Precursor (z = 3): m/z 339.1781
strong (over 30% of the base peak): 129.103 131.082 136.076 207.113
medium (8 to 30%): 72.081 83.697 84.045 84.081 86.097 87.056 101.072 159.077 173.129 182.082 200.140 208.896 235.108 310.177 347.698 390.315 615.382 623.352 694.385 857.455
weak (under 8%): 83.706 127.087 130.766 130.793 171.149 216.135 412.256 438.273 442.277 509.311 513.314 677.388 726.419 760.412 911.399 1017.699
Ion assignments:
m/z 182.082: y1 +Y
m/z 310.177: y2 +K
m/z 438.273: y3 +K
m/z 509.311: y4 +A
m/z 623.352: y5 +N
m/z 694.385: y6 +A
m/z 347.698: y6(2+)
m/z 857.455: y7 +Y
m/z 159.077: b2 +SA
m/z 131.082: a2
m/z 200.140: int(AK)
m/z 207.113: int(AY-CO)
m/z 235.108: int(AY)
m/z 442.277: int(NAKK)
m/z 84.081: immonium K-NH3
m/z 87.056: immonium N
m/z 136.076: immonium Y
Candidate: SAYANAKKY
Match confidence: 99%
Modifications: none; Calculated mass: 1014.5134 Da; Error: -1.0 ppm; Intensity explained: 58%; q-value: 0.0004; Species: Homo sapiens; Observed mass: 1014.512 Da; Stretches of unproven order: S1-A2

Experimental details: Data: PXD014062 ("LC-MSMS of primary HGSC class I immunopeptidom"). The sample comes from Homo sapiens. Protease: none. Mass spectrometer: Q Exactive HF.